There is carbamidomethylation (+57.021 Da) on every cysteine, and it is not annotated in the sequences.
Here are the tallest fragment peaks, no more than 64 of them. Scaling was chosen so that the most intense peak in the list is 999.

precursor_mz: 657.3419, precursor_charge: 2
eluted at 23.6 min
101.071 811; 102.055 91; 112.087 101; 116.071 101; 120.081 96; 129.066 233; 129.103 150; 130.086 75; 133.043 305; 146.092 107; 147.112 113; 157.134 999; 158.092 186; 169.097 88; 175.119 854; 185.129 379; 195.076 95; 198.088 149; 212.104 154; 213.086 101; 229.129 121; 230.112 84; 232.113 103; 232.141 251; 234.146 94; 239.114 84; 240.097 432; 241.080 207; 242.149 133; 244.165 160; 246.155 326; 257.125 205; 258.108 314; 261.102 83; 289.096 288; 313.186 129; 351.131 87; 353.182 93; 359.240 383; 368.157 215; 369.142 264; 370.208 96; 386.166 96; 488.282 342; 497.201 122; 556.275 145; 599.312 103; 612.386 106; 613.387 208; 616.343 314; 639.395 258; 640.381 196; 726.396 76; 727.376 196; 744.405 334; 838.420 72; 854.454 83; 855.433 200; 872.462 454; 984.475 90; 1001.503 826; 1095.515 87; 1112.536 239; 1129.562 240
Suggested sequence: ALQEQQQELAR
Certainty: 99%
Modified residues: none
Elemental formula: C54H92N18O20
Monoisotopic mass: 1312.6735 Da
Matched intensity: 67%
Species: Drosophila melanogaster
Fragment matches:
101.071 811 (immonium Q); 102.055 91 (immonium E); 112.087 101 (immonium R-NH3); 116.071 101 (unknown); 120.081 96 (unknown); 129.066 233 (unknown); 129.103 150 (unknown); 130.086 75 (unknown); 133.043 305 (unknown); 146.092 107 (unknown); 147.112 113 (unknown); 157.134 999 (a2); 158.092 186 (y1-NH3); 169.097 88 (unknown); 175.119 854 (y1); 185.129 379 (b2); 195.076 95 (unknown); 198.088 149 (unknown); 212.104 154 (unknown); 213.086 101 (unknown); 229.129 121 (y2-NH3); 230.112 84 (QE-CO internal); 232.113 103 (unknown); 232.141 251 (unknown); 234.146 94 (unknown); 239.114 84 (unknown); 240.097 432 (QE-H2O internal); 241.080 207 (unknown); 242.149 133 (LQ internal); 244.165 160 (unknown); 246.155 326 (y2); 257.125 205 (QQ internal); 258.108 314 (QE internal); 261.102 83 (unknown); 289.096 288 (unknown); 313.186 129 (b3); 351.131 87 (unknown); 353.182 93 (unknown); 359.240 383 (y3); 368.157 215 (QEQ-H2O internal); 369.142 264 (unknown); 370.208 96 (unknown); 386.166 96 (QEQ internal); 488.282 342 (y4); 497.201 122 (unknown); 556.275 145 (y9-H2O(2+)); 599.312 103 (y5-NH3); 612.386 106 (unknown); 613.387 208 (unknown); 616.343 314 (y5); 639.395 258 (unknown); 640.381 196 (unknown); 726.396 76 (y6-H2O); 727.376 196 (y6-NH3); 744.405 334 (y6); 838.420 72 (unknown); 854.454 83 (y7-H2O); 855.433 200 (y7-NH3); 872.462 454 (y7); 984.475 90 (y8-NH3); 1001.503 826 (y8); 1095.515 87 (unknown); 1112.536 239 (y9-NH3); 1129.562 240 (y9)

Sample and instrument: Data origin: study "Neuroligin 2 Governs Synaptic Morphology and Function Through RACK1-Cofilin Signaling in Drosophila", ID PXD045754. Sample origin: Drosophila melanogaster. Recorded for this sample: extract: affinity pull-down. Enzymatic digestion was performed using trypsin. These are HCD spectra acquired on Q Exactive.